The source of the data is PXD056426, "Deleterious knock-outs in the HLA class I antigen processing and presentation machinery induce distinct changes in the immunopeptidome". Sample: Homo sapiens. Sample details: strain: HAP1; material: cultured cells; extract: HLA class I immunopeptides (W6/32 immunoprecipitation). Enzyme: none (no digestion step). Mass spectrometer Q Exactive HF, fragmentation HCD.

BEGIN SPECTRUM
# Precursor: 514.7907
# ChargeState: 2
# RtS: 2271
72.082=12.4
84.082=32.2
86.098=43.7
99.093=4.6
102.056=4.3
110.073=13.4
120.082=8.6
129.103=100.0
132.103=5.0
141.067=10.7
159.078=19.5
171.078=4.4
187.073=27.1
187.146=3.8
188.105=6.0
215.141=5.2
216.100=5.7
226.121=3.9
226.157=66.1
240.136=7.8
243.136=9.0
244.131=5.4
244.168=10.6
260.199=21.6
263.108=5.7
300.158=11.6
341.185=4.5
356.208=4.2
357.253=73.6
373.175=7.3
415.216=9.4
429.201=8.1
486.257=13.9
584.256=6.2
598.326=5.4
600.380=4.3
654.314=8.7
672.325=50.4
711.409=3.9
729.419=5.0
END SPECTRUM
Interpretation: GELEKDPKL
Match confidence: very strong, 99%
Modifications: none
Mass error: +11.5 ppm
Explained intensity: 67%
Backbone bonds with an ion: 6 of 8
Protein match: CCR4-NOT transcription complex subunit 11 (CNOT11, Q9UKZ1)
Residues: 348-356
Observed mass: 1027.567 Da
Order taken from the database: G1-E2, K5-D6
Assignments:
| m/z | ion |
|---|---|
| 357.25 | y3 |
| 226.16 | int. PK |
| 672.33 | b6 |
| 86.10 | immonium L/I |
| 84.08 | immonium K-NH3 |
| 187.07 | b2 |
| 260.20 | y2 |
| 159.08 | a2 |
| 486.26 | int. LEKD |
| 300.16 | b3 |
| 243.14 | int. EL |
| 654.31 | b6-H2O |
| 429.20 | b4 |
| 373.18 | int. EKD |
| 244.13 | int. KD |
| 215.14 | int. EL-CO |
| 729.42 | y6 |
| 132.10 | y1 |
| 341.19 | int. KDP |
| 600.38 | y5 |
| 102.06 | immonium E |
| 356.21 | y6-H2O²⁺ |
| 711.41 | y6-H2O |